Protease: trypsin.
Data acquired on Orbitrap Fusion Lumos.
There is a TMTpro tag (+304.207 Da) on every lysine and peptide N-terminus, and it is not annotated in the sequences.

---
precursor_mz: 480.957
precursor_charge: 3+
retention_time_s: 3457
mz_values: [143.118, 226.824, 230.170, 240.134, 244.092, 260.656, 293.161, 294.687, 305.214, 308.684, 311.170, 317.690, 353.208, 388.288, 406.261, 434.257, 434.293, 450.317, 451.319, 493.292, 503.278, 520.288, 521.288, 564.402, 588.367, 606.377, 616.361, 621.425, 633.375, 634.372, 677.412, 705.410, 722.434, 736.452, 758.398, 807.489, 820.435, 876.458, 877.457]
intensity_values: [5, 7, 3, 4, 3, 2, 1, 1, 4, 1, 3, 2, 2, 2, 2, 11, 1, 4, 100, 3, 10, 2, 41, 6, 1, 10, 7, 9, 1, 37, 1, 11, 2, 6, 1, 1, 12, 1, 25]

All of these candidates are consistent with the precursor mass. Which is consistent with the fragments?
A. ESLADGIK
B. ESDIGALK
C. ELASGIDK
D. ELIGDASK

Option A. Count the b and y ions that match: 11 for A, 5 for B, 4 for C and 2 for D.

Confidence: 99%
Peak annotations: y1 at 451.319 | y2 at 564.402 | y3 at 621.425 | y4 at 736.452 | y5 at 807.489 | b1 at 434.257 | b2 at 521.288 | b3 at 634.372 | b4 at 705.410 | b5 at 820.435 | b6 at 877.457 | y1-NH3 at 434.293 | b2-H2O at 503.278 | b3-H2O at 616.361 | a1 at 406.261 | a2 at 493.292 | a3 at 606.377 | a4 at 677.412 | internal-ADG at 244.092 | whole tag at 305.214